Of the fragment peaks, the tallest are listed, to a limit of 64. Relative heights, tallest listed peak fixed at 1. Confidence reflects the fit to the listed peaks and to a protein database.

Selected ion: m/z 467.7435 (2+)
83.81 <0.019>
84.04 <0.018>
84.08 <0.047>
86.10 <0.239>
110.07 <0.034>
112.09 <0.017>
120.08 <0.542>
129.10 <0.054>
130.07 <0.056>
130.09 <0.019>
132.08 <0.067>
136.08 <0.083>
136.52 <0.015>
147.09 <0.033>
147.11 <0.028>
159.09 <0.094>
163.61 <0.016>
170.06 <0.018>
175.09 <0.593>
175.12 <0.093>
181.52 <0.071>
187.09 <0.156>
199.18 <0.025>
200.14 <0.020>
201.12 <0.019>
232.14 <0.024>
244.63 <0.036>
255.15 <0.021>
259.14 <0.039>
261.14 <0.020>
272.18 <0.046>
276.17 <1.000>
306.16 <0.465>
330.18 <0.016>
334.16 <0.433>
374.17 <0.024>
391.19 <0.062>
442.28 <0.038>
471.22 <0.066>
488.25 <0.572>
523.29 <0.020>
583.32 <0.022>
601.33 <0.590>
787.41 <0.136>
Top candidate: FWLPDTR
Probability: 99%
Alternatives: n/a
Mods: none | Chemical formula: C45H63N11O11 | Calculated mass: 933.4709 Da | Mass error: +1.7 ppm | Explained intensity: 74% | Cleavages seen: 6 of 6 | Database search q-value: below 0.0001 | Protein's organism: Toxoplasma gondii | Measured neutral mass: 933.472 Da | Residues the ladder does not order: none
Ions assigned:
83.81 <0.019> "?"
84.04 <0.018> "?"
84.08 <0.047> "?"
86.10 <0.239> "L/I immonium"
110.07 <0.034> "?"
112.09 <0.017> "R-NH3 immonium"
120.08 <0.542> "F immonium"
129.10 <0.054> "?"
130.07 <0.056> "?"
130.09 <0.019> "?"
132.08 <0.067> "?"
136.08 <0.083> "?"
136.52 <0.015> "?"
147.09 <0.033> "?"
147.11 <0.028> "?"
159.09 <0.094> "W immonium"
163.61 <0.016> "?"
170.06 <0.018> "?"
175.09 <0.593> "?"
175.12 <0.093> "y1+"
181.52 <0.071> "?"
187.09 <0.156> "?"
199.18 <0.025> "?"
200.14 <0.020> "?"
201.12 <0.019> "?"
232.14 <0.024> "?"
244.63 <0.036> "y4++"
255.15 <0.021> "?"
259.14 <0.039> "y2-NH3+"
261.14 <0.020> "?"
272.18 <0.046> "?"
276.17 <1.000> "y2+"
306.16 <0.465> "a2+"
330.18 <0.016> "?"
334.16 <0.433> "b2+"
374.17 <0.024> "y3-NH3+"
391.19 <0.062> "y3+"
442.28 <0.038> "?"
471.22 <0.066> "y4-NH3+"
488.25 <0.572> "y4+"
523.29 <0.020> "?"
583.32 <0.022> "y5-H2O+"
601.33 <0.590> "y5+"
787.41 <0.136> "y6+"

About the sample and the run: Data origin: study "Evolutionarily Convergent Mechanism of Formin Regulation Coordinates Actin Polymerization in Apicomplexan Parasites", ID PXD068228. Sampled organism(s): Toxoplasma gondii ME49. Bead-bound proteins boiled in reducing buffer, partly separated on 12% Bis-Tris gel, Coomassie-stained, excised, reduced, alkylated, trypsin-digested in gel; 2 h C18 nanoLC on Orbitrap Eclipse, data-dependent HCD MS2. Sample conditions: strain: ME49; extract: in-gel tryptic digest. Digestion enzyme: trypsin. Instrument = Orbitrap Eclipse.